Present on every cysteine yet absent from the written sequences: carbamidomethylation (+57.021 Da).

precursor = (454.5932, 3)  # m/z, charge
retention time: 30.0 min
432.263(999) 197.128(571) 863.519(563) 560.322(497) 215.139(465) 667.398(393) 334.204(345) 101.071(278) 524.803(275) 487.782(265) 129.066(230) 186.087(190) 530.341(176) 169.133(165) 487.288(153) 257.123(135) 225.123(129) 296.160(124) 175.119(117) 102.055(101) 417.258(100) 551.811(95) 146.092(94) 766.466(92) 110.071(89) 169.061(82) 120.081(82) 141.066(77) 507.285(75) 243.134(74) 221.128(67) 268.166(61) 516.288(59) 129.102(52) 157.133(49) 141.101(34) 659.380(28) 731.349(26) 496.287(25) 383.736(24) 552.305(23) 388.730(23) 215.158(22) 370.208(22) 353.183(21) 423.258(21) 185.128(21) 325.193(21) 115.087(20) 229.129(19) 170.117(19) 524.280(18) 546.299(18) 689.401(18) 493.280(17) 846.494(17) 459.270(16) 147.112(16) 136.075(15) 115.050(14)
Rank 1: ELAGQPVHLK(gg)R, probability 0.99
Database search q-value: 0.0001
Protein match: Calpain-1 catalytic subunit (Capn1, O35350)
Location: 451-461
Species: Mus musculus
Stretches of unproven order: E1-L2
Ions assigned: 175.119 [y1]; 417.258 [y2]; 530.341 [y3]; 667.398 [y4]; 334.204 [y4^2+]; 766.466 [y5]; 383.736 [y5^2+]; 863.519 [y6]; 432.263 [y6^2+]; 496.287 [y7^2+]; 524.803 [y8^2+]; 560.322 [y9^2+]; 243.134 [b2]; 846.494 [y6-NH3]; 487.782 [y7-NH3^2+]; 516.288 [y8-NH3^2+]; 551.811 [y9-NH3^2+]; 225.123 [b2-H2O]; 296.160 [b3-H2O]; 353.183 [b4-H2O]; 102.055 [a1]; 215.139 [a2]; 129.066 [internal-AG]; 157.133 [internal-LA-CO]; 169.133 [internal-PV-CO]; 185.128 [internal-LA]; 186.087 [internal-GQ]; 197.128 [internal-PV]; 257.123 [internal-AGQ]; 370.208 [internal-LAGQ]; 101.071 [immonium Q]; 110.071 [immonium H]

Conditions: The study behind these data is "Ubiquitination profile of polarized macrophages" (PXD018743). Taxon: Mus musculus. Conditions of this sample: material: macrophages; treatment: vehicle (PBS); extract: K-ε-GG ubiquitin remnant peptide enrichment. The sample was digested using trypsin. How were the spectra acquired? On Q Exactive, using HCD.